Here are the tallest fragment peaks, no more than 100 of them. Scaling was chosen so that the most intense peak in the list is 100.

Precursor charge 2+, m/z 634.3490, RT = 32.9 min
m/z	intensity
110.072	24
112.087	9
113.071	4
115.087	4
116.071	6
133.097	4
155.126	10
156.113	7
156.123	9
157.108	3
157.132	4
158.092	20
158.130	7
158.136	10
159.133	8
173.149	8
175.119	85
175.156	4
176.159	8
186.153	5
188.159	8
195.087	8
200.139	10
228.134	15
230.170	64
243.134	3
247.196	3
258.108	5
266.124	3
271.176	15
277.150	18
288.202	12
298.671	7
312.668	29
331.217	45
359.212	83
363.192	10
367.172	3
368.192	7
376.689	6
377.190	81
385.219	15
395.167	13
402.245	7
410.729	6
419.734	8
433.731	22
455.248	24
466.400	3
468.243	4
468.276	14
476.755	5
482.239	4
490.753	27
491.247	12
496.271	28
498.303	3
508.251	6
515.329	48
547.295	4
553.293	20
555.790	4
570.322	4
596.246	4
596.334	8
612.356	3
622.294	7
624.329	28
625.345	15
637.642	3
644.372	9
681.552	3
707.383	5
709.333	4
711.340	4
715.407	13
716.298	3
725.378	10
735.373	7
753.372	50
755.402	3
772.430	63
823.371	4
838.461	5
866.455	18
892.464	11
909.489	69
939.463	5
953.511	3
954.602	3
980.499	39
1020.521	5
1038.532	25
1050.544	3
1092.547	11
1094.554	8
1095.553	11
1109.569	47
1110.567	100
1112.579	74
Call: [+229.1629]-EHGAELNLR
How sure: 99%
Theoretical neutral mass: 1266.6883 Da
Precursor mass error: -3.9 ppm
Explained intensity: 66%
Cleavages seen: 8 of 8
Interpreted peaks:
175.12	y1
359.21	b1
377.19	b5^2
909.49	y8
230.17	whole tag
772.43	y7
753.37	b5
515.33	y4
331.22	a1
980.50	b7
312.67	b4^2
496.27	b2
624.33	b4
490.75	b7^2
110.07	Imm-H
455.25	y8^2
433.73	b6^2
158.09	y1-NH3
553.29	b3
866.46	b6
228.13	int(LN)
385.22	y3-NH3
271.18	y2-NH3
625.35	p-H2O^2
468.28	a2
395.17	int(HGAE)
715.41	y6
288.20	y2
892.46	y8-NH3
725.38	a5
200.14	int(LN-CO)
644.37	y5
112.09	Imm-R-NH3
195.09	int(HG)
596.33	a4
402.25	y3
838.46	a6
258.11	int(GAE)
547.30	b8^2
482.24	b7-NH3^2
755.40	y7-NH3
157.11	y1-H2O
498.30	y4-NH3
266.12	int(HGA)
243.13	int(EL)

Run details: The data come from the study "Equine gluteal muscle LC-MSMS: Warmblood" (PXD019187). Species: Equus caballus. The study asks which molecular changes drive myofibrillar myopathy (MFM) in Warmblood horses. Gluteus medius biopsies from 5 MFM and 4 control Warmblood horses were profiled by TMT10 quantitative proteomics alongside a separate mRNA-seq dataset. Sample conditions: strain: Warmblood; material: gluteus medius muscle; mixed groups: myofibrillar myopathy and control horses in one TMT10 set; extract: RIPA buffer protein extract, tryptic peptides. Digestion was done with trypsin. MS used: Q Exactive HF.